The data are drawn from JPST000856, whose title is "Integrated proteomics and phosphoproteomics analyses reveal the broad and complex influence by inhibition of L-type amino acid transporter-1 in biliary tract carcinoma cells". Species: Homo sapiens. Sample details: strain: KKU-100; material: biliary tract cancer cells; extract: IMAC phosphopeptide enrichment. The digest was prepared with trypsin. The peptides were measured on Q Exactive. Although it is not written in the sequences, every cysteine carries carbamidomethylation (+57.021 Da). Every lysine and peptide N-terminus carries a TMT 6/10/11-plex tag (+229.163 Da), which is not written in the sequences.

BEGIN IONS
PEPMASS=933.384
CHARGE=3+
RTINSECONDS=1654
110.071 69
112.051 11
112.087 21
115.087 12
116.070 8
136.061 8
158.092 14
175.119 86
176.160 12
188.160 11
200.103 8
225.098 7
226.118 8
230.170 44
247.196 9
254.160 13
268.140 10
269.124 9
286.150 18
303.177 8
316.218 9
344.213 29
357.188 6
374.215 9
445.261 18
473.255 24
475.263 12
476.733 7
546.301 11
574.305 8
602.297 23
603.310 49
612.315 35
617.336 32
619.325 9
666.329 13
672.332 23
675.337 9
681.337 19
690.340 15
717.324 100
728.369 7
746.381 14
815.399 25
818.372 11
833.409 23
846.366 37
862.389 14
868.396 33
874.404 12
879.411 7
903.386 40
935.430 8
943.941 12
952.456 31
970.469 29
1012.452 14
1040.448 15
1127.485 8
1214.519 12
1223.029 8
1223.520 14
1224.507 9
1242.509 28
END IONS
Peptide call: NEEDEGHSNS[+79.9663]S[+79.9663]PRHSEAATAQR
Reliability: 0.50
Next best: NEEDEGHSNSS[+79.9663]PRHS[+79.9663]EAATAQR (confidence 0.25); NEEDEGHS[+79.9663]NSS[+79.9663]PRHSEAATAQR (confidence 0.20)
Positional isomers that this scan does not fully resolve.
From protein: Heterogeneous nuclear ribonucleoprotein D0 (HNRNPD, Q14103) | Residues: 73-94 | Taxon: Homo sapiens | Neutral mass: 2797.130 Da
Labelled peaks, assuming the first:
m/z 110.071: imm(H)
m/z 112.087: imm(R-NH3)
m/z 158.092: y1-NH3
m/z 175.119: y1
m/z 200.103: internal AQ
m/z 225.098: internal HS
m/z 230.170: intact tag
m/z 254.160: internal PR
m/z 286.150: y2-NH3
m/z 303.177: y2
m/z 316.218: a1
m/z 344.213: b1
m/z 357.188: y3-NH3
m/z 374.215: y3
m/z 445.261: a2
m/z 473.255: b2
m/z 475.263: y4
m/z 476.733: y9-H2O^2+
m/z 546.301: y5
m/z 574.305: a3
m/z 602.297: b3
m/z 603.310: y11-H2O^2+
m/z 612.315: y11^2+
m/z 617.336: y6
m/z 717.324: b4
m/z 728.369: y7-H2O
m/z 746.381: y7
m/z 815.399: y8-H2O
m/z 818.372: a5
m/z 833.409: y8
m/z 846.366: b5
m/z 903.386: b6
m/z 952.456: y9-H2O
m/z 970.469: y9
m/z 1012.452: a7
m/z 1040.448: b7
m/z 1127.485: b8
m/z 1223.520: b9-H2O